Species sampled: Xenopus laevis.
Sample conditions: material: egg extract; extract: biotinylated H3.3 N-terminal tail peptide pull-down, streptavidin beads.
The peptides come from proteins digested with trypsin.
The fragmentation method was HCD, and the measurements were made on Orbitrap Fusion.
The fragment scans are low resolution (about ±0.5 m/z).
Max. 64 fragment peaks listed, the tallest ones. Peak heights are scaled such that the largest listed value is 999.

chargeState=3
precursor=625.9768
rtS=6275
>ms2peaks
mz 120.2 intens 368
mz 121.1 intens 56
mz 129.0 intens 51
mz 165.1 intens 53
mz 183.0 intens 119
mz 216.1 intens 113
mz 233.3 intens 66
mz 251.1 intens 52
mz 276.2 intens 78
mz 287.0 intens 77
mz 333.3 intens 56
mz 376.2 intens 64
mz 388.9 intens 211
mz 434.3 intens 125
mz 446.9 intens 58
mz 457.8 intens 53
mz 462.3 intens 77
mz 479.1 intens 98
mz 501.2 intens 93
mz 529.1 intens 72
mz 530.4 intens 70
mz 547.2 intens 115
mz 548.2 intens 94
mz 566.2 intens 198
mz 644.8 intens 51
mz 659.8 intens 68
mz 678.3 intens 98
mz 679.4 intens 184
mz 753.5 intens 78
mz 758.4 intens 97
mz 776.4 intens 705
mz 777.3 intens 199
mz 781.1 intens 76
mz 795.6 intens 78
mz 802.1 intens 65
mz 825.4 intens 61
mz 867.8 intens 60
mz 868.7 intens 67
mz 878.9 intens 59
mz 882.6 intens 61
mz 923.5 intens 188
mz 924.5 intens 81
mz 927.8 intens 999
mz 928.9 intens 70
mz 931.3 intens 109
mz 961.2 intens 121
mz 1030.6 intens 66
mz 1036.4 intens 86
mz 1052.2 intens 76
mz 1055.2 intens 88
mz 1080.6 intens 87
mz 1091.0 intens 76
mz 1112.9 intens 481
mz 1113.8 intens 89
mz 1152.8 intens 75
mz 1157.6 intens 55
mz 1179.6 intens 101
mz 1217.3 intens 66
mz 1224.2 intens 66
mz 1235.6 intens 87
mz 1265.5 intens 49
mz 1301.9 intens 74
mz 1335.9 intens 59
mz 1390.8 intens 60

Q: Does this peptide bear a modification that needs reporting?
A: No modification to report.

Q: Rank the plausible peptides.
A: {"TNAFIMFQFPLSCGATK": "99%"}

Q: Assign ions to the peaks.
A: 376.2 is y4, 479.1 is y5, 566.2 is y6, 679.4 is y7, 776.4 is y8, 388.9 is y8++, 923.5 is y9, 795.6 is y14++, 216.1 is b2, 287.0 is b3, 434.3 is b4, 547.2 is b5, 678.3 is b6, 825.4 is b7, 129.0 is y1-H2O, 758.4 is y8-H2O, 878.9 is y16-H2O++, 530.4 is b5-NH3, 1179.6 is b10-H2O, 120.2 is immonium F, 777.3 is y8 isotope, 924.5 is y9 isotope

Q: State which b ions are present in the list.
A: b2, b3, b4, b5, b6 and b7.

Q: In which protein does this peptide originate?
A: Zona pellucida sperm-binding protein 4 (zp4.S, Q91673), residues 226 to 242 (not unique: other genes encoding it, 2).